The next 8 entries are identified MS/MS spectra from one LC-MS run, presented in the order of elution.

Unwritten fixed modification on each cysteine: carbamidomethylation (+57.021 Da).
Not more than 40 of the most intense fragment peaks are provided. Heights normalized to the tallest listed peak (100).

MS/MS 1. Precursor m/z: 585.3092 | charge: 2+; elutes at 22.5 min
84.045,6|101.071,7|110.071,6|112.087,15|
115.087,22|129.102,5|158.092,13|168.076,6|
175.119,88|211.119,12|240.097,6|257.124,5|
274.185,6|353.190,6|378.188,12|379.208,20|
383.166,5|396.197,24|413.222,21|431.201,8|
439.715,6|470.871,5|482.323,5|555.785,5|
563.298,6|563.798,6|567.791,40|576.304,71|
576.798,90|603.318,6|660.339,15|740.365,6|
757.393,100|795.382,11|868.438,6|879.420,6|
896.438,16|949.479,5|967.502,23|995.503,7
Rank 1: QGARPGGGNTVR
Posterior probability: 0.99
Elemental formula: C46H80N20O16
Precursor error: -1.9 ppm
Intensity explained: 77%
From protein: Growth/differentiation factor 10 (GDF10, P55107)
Observed mass: 1168.604 Da
Matched peaks: y1 at 175.119 | y2 at 274.185 | y6 at 603.318 | y7 at 660.339 | y8 at 757.393 | b3 at 257.124 | b4 at 413.222 | b9 at 795.382 | b10 at 896.438 | b11 at 995.503 | y8-NH3 at 740.365 | y10-NH3 at 967.502 | b2-H2O at 168.076 | b3-NH3 at 240.097 | b4-NH3 at 396.197 | b10-H2O^2 at 439.715 | a1 at 101.071 | a2 at 158.092 | a10 at 868.438 | precursor-H2O^2 at 576.304 | precursor-NH3^2 at 576.798 | int(PGGGN) at 383.166 | imm Q-NH3 at 84.045 | imm R-NH3 at 112.087

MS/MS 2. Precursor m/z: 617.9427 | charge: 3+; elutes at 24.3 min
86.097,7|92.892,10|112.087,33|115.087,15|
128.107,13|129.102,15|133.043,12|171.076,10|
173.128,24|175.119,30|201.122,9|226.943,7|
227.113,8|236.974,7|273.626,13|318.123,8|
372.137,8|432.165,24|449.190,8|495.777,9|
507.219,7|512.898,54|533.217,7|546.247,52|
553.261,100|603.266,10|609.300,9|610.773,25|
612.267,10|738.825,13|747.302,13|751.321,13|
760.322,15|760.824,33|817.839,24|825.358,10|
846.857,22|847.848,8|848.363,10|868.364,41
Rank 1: VTDCRDTGSSRAPNCR
Posterior probability: 0.90
Elemental formula: C69H118N28O28S2
Precursor error: -2.6 ppm
Intensity explained: 68%
From protein: Ribonuclease 4 (RNASE4, P34096)
Observed mass: 1850.806 Da
Matched peaks: y1 at 175.119 | y3 at 449.190 | y4 at 546.247 | y4^2 at 273.626 | y10^2 at 553.261 | y11^2 at 610.773 | y13^3 at 512.898 | b2 at 201.122 | b6 at 747.302 | b7 at 848.363 | y2-NH3 at 318.123 | y3-NH3 at 432.165 | y13-NH3^2 at 760.322 | y14-NH3^2 at 817.839 | y15-NH3^2 at 868.364 | a2 at 173.128 | precursor-NH3^3 at 612.267 | imm R-NH3 at 112.087 | imm C(cam) at 133.043

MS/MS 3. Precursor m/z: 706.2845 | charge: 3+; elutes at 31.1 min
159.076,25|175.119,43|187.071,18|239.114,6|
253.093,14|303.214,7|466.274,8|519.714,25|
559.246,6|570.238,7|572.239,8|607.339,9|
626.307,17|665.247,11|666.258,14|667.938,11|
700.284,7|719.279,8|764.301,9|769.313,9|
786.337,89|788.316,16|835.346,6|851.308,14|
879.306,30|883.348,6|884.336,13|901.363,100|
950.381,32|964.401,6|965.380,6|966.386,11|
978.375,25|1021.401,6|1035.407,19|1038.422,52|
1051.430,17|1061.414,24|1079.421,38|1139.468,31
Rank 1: DATDRCCVTHDCCYKR
Posterior probability: 0.99
Elemental formula: C81H129N29O30S4
Precursor error: -1.2 ppm
Intensity explained: 88%
From protein: Phospholipase A2, membrane associated (PLA2G2A, P14555)
Observed mass: 2115.832 Da
Matched peaks: y1 at 175.119 | y2 at 303.214 | y3 at 466.274 | y4 at 626.307 | y5 at 786.337 | y6 at 901.363 | y7 at 1038.422 | y7^2 at 519.714 | y8 at 1139.468 | y8^2 at 570.238 | y15^3 at 667.938 | b2 at 187.071 | b5 at 559.246 | b6 at 719.279 | b7 at 879.306 | b8 at 978.375 | b9 at 1079.421 | b11^2 at 666.258 | y5-NH3 at 769.313 | y6-H2O at 883.348 | y6-NH3 at 884.336 | y7-NH3 at 1021.401 | b9-H2O at 1061.414 | a2 at 159.076 | a7 at 851.308 | a8 at 950.381 | a9 at 1051.430 | precursor-H2O^3 at 700.284 | int(TH) at 239.114 | int(HD) at 253.093

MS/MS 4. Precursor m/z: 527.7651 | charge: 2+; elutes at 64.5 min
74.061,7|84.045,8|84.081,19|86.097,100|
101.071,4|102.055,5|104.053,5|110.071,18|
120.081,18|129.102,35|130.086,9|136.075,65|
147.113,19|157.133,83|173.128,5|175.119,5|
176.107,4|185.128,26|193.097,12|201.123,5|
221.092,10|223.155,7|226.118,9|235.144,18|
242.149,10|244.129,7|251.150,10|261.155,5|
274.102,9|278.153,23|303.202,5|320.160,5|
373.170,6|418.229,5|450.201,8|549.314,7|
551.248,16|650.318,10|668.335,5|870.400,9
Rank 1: ALGYVTGDMK
Posterior probability: 0.99
Elemental formula: C46H75N11O15S
Precursor error: -0.8 ppm
Intensity explained: 78%
From protein: Urea transporter 1 (SLC14A1, Q13336)
Observed mass: 1053.516 Da
Matched peaks: y1 at 147.113 | y2 at 278.153 | y4 at 450.201 | y5 at 551.248 | y6 at 650.318 | y8 at 870.400 | b2 at 185.128 | b3 at 242.149 | y1-H2O at 129.102 | y1-NH3 at 130.086 | a2 at 157.133 | int(VT-CO) at 173.128 | int(GY-CO) at 193.097 | int(VT) at 201.123 | int(GY) at 221.092 | int(TGD) at 274.102 | int(GYV) at 320.160 | int(VTGD) at 373.170 | imm T at 74.061 | imm K-NH3 at 84.081 | imm L/I at 86.097 | imm M at 104.053 | imm Y at 136.075

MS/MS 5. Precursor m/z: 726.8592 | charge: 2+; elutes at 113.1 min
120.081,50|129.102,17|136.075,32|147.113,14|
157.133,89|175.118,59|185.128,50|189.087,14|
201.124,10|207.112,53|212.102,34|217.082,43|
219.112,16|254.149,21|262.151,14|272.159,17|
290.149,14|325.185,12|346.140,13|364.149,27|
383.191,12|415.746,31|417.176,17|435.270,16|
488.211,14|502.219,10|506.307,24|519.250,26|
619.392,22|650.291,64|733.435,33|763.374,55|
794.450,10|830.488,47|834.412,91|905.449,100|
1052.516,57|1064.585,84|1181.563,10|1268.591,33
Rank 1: ALSEFAALMNTER
Posterior probability: 0.99
Elemental formula: C62H101N17O21S
Precursor error: -2.8 ppm
Intensity explained: 65%
From protein: CD109 antigen (CD109, Q6YHK3)
Observed mass: 1451.704 Da
Matched peaks: y1 at 175.118 | y4 at 519.250 | y5 at 650.291 | y6 at 763.374 | y7 at 834.412 | y8 at 905.449 | y9 at 1052.516 | y10 at 1181.563 | y11 at 1268.591 | b2 at 185.128 | b3 at 272.159 | y4-NH3 at 502.219 | b3-H2O at 254.149 | b4-H2O at 383.191 | a2 at 157.133 | int(SE-CO) at 189.087 | int(LS) at 201.124 | int(SE) at 217.082 | int(FA) at 219.112 | int(FAA) at 290.149 | int(SEF-H2O) at 346.140 | int(SEF) at 364.149 | imm F at 120.081

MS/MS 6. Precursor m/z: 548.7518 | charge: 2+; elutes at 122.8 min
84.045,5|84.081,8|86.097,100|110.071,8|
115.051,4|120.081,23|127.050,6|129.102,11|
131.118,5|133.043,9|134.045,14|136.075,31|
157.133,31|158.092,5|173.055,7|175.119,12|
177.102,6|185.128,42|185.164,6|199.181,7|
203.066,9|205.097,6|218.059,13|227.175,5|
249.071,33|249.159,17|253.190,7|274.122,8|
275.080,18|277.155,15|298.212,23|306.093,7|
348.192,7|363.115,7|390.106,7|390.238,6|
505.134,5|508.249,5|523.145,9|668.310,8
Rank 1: ALLYLCGGDD
Posterior probability: 0.99
Elemental formula: C47H73N11O17S
Precursor error: -1.5 ppm
Intensity explained: 75%
Observed mass: 1095.489 Da
Matched peaks: y1 at 134.045 | y2 at 249.071 | y3 at 306.093 | y4 at 363.115 | y5 at 523.145 | b2 at 185.128 | b3 at 298.212 | y5-H2O at 505.134 | a2 at 157.133 | int(GG) at 115.051 | int(GD) at 173.055 | int(LL-CO) at 199.181 | int(CG) at 218.059 | int(LL) at 227.175 | int(LY-CO) at 249.159 | int(LC) at 274.122 | int(CGG) at 275.080 | int(LY) at 277.155 | int(CGGD) at 390.106 | int(LLY) at 390.238 | imm L/I at 86.097 | imm C(cam) at 133.043 | imm Y at 136.075

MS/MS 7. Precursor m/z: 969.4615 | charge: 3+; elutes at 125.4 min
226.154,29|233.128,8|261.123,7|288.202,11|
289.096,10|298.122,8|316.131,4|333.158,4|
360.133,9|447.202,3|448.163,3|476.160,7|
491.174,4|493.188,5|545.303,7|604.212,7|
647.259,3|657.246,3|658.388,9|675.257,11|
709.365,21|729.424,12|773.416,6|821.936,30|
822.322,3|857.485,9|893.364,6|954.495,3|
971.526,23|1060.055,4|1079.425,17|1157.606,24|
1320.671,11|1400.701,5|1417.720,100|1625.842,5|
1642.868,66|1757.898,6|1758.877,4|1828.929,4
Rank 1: GQPSMCQAFAADPKPYWNQALQELR
Posterior probability: 0.99
Elemental formula: C128H192N36O38S2
Precursor error: -0.4 ppm
Intensity explained: 88%
From protein: Fibroblast growth factor-binding protein 2 (FGFBP2, Q9BYJ0)
Observed mass: 2905.363 Da
Matched peaks: y2 at 288.202 | y4 at 545.303 | y5 at 658.388 | y6 at 729.424 | y7 at 857.485 | y8 at 971.526 | y9 at 1157.606 | y10 at 1320.671 | y11 at 1417.720 | y11^2 at 709.365 | y12^2 at 773.416 | y13 at 1642.868 | y13^2 at 821.936 | y14 at 1757.898 | y15 at 1828.929 | y8-NH3 at 954.495 | y11-NH3 at 1400.701 | y13-NH3 at 1625.842 | int(PK) at 226.154 | int(PY-CO) at 233.128 | int(PY) at 261.123 | int(CQ) at 289.096 | int(PSM-H2O) at 298.122 | int(PSM) at 316.131 | int(CQA) at 360.133 | int(PYW) at 447.202 | int(PSMC) at 476.160 | int(MCQA) at 491.174 | int(PSMCQA) at 675.257

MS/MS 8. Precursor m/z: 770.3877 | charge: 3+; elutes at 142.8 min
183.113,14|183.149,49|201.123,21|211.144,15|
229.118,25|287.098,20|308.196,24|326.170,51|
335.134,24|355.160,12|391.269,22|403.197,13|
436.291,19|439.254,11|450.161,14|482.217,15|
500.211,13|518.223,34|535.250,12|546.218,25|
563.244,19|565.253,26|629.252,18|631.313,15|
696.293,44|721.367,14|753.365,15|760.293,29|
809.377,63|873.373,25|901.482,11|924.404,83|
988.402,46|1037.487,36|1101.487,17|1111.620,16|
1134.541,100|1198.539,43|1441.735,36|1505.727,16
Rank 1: LDGNYLKPPIPLDLMM(ox)CFR
Posterior probability: 0.95
Elemental formula: C104H165N25O28S3
Precursor error: -0.2 ppm
Intensity explained: 83%
From protein: Prolargin (PRELP, P51888)
Observed mass: 2308.141 Da
Matched peaks: y3 at 482.217 | y4 at 629.252 | y5 at 760.293 | y6 at 873.373 | y7 at 988.402 | y8 at 1101.487 | y9 at 1198.539 | y12 at 1505.727 | y12^2 at 753.365 | b2 at 229.118 | b5 at 563.244 | b8 at 901.482 | b10 at 1111.620 | y4-CH4SO at 565.253 | y5-CH4SO at 696.293 | y6-CH4SO at 809.377 | y7-CH4SO at 924.404 | y8-CH4SO at 1037.487 | y9-CH4SO at 1134.541 | y12-CH4SO at 1441.735 | y12-CH4SO^2 at 721.367 | b5-NH3 at 546.218 | a2 at 201.123 | a5 at 535.250 | int(DGN) at 287.098 | int(PPI) at 308.196 | int(PLD) at 326.170 | int(GNY) at 335.134 | int(LKPP) at 436.291 | int(IPLD) at 439.254 | int(DGNY) at 450.161

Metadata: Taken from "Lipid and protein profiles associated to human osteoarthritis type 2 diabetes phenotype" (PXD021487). The material is from Homo sapiens. Human articular cartilage from osteoarthritis patients with or without type 2 diabetes was profiled to find protein (and lipid) differences linked to the metabolic osteoarthritis/diabetes phenotype. The proteomic part uses label-free shotgun LC-MS/MS of cartilage digests. Cartilage proteins digested with trypsin; peptides trapped and separated on a PepMap C18 nano column (180 min acetonitrile gradient), Q Exactive positive mode DDA top-10; label-free quantification in Proteome Discoverer 2.2. Experimental condition: material: cartilage tissue; clinical group: osteoarthritis; extract: tryptic peptide digest. The proteins were cleaved with trypsin. Fragmentation: HCD; instrument: Q Exactive.